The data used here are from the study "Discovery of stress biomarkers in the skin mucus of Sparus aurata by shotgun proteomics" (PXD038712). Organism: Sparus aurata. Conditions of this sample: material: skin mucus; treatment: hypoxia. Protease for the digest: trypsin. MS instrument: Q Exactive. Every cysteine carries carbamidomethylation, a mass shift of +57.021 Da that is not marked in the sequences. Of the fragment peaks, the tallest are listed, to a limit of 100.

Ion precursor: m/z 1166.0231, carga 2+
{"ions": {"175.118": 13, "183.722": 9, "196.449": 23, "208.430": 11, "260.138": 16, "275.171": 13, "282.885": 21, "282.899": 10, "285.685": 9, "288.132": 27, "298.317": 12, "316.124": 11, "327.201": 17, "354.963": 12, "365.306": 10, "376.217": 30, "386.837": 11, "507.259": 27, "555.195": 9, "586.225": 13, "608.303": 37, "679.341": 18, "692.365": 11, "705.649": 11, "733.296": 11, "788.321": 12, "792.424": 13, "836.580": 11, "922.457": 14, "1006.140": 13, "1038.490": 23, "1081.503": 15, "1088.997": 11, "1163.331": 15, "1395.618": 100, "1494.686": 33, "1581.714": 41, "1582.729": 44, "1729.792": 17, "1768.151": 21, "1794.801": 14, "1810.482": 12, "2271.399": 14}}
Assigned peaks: y_3+ = 275.171, y_4+ = 376.217, y_5+ = 507.259, y_6+ = 608.303, y_7+ = 679.341, y_8+ = 792.424, y_10+ = 1081.503, y_13+ = 1395.618, y_14+ = 1494.686, y_15+ = 1581.714, b_2+ = 288.132, b_5-NH3+ = 586.225, b_6-NH3+ = 733.296, a_2+ = 260.138, SNN internal = 316.124, y_15+ iso1 = 1582.729
Peptide candidates:
1. TWSNNFSVGQECELATMTGAK	firm
PTMs: only the fixed ones; Calculated monoisotopic mass: 2330.0307 Da; Error: +0.4 ppm; Matched intensity: 55%; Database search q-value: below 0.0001; Protein: Fatty acid binding protein 6 (FABP6, A0A671UIH7); Location: 54-74; Neutral mass: 2330.032 Da